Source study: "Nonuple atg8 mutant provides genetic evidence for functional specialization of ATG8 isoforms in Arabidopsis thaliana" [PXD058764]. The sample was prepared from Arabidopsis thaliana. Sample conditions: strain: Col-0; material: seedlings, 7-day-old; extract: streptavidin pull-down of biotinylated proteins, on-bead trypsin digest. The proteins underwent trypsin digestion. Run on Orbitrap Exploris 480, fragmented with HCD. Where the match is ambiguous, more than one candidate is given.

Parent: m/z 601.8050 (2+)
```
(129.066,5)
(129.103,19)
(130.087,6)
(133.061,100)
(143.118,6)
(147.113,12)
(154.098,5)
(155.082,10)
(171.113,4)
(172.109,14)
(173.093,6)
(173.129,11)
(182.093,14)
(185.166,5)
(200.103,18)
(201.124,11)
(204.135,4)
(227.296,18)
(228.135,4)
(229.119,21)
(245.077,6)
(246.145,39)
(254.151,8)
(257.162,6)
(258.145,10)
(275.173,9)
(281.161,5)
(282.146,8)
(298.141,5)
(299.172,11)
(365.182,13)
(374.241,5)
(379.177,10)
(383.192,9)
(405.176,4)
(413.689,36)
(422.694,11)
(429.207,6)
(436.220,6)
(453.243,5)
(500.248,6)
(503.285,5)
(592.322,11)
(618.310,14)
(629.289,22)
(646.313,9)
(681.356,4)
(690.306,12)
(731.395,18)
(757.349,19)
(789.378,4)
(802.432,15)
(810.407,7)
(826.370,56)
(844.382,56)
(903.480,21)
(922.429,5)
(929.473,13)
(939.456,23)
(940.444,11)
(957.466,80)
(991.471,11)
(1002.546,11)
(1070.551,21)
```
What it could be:
  KGQDAEQSLLN [firm]
PTMs: none
Chemical formula: C49H83N15O20
Theoretical neutral mass: 1201.5939 Da
Matched intensity: 58%
Bond coverage: 7 of 10
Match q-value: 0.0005
Precursor neutral mass: 1201.595 Da
Termini: one end was not made by the enzyme
Stretches of unproven order: K1-D4
Marked peaks: y1 (133.061); int SL-CO (173.129); int SL (201.124); y2-H2O (228.135); y2-NH3 (229.119); y2 (246.145); b7^2 (379.177); b8-H2O^2 (413.689); b8^2 (422.694); b4 (429.207); b5 (500.248); b6 (629.289); b7 (757.349); b8-H2O (826.370); b8 (844.382); a9 (929.473); b9-H2O (939.456); b9-NH3 (940.444); b9 (957.466); b10 (1070.551)